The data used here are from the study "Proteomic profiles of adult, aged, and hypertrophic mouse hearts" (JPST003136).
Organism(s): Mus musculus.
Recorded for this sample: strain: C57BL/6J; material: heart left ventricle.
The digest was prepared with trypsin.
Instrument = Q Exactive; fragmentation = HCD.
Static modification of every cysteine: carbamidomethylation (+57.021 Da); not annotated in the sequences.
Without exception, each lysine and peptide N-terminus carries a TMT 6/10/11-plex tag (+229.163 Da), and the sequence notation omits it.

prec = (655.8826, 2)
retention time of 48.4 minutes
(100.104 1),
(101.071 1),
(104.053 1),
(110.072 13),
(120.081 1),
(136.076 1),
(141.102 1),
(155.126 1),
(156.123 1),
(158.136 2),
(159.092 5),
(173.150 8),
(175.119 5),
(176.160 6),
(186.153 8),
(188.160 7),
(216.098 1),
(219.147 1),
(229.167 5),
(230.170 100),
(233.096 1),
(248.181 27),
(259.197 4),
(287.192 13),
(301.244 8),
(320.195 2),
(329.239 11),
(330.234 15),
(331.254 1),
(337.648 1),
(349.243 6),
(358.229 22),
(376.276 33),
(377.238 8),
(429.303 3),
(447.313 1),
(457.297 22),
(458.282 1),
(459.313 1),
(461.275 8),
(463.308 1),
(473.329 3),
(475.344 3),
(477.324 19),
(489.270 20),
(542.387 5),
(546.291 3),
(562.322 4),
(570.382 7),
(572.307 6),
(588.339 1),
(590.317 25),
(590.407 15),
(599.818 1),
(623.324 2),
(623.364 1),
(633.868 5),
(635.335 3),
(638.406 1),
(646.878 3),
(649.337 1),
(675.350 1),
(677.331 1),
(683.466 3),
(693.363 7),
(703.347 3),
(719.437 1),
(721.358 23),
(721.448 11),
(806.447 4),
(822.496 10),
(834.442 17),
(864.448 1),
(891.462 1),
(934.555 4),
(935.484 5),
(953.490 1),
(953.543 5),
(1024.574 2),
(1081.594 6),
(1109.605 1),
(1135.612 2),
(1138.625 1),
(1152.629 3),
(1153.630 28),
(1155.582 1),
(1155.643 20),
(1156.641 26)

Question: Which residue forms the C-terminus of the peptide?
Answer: Lysine, written K.

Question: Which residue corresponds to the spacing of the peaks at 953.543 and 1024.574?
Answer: gap=71.031; residue=alanine (A); residue mass=71.037

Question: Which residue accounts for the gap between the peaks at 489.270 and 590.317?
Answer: Gap 101.047: threonine (T), residue mass 101.048.

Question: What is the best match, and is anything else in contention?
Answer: GAMTMLTK
Est. probability: 99%

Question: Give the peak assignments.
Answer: 104.05: Imm-M, 230.17: intact tag, 259.20: a(1), 287.19: b(1), 330.23: a(2), 358.23: b(2), 376.28: y(1), 459.31: y(2)-H2O, 461.28: a(3), 477.32: y(2), 489.27: b(3), 562.32: a(4), 572.31: b(4)-H2O, 590.32: b(4), 590.41: y(3), 646.88: p-H2O++, 693.36: a(5), 703.35: b(5)-H2O, 721.36: b(5), 721.45: y(4), 806.45: a(6), 822.50: y(5), 834.44: b(6), 935.48: b(7), 953.54: y(6), 1024.57: y(7)

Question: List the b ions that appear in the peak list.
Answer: b1, b2, b3, b4, b5, b6 and b7.

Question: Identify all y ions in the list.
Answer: y1, y2, y3, y4, y5, y6 and y7.